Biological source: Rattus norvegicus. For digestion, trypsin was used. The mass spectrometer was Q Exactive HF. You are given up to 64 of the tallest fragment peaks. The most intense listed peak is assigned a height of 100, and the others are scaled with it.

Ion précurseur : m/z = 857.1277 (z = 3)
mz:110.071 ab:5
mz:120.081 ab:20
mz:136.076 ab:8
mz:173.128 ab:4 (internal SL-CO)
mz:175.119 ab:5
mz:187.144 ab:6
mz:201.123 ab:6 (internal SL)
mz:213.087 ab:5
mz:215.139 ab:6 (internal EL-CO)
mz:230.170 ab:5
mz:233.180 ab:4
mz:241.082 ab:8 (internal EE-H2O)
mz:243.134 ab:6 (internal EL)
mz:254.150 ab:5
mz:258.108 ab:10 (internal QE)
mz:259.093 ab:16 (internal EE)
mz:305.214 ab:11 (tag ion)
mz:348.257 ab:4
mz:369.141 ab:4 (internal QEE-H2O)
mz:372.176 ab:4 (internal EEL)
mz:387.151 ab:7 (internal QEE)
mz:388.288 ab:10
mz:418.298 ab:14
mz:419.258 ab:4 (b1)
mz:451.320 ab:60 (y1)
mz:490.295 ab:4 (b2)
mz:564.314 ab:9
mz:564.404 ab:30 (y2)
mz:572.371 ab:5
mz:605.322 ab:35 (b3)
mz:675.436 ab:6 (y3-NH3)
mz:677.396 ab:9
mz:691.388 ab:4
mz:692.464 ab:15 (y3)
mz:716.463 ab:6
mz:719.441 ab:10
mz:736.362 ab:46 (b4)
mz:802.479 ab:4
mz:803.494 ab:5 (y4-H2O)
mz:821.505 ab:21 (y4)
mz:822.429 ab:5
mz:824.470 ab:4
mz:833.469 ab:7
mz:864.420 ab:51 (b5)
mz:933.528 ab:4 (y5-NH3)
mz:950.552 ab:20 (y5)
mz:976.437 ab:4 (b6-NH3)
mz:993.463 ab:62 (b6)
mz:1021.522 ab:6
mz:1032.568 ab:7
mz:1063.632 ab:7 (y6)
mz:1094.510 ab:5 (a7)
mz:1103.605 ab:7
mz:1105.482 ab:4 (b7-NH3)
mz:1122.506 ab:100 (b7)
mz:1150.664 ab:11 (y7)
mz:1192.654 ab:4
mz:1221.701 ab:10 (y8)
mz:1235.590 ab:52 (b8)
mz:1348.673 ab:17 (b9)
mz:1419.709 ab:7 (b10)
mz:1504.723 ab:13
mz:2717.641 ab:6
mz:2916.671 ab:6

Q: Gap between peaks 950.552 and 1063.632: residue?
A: Delta = 113.080; match: leucine or isoleucine (L/I) (residue mass 113.084).

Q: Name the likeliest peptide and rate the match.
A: [TMTpro]-NADMQEELIASLEEQLK[TMTpro]
Confidence in the match: confident
Other contenders: n/a

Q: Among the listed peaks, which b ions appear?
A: b1, b2, b3, b4, b5, b6, b7, b8, b9 and b10.

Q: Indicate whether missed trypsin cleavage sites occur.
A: Missed sites: 0.

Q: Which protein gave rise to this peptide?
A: Pogo transposable element derived with ZNF domain (Pogz, A0ABK0LDR4), residues 1425 to 1441.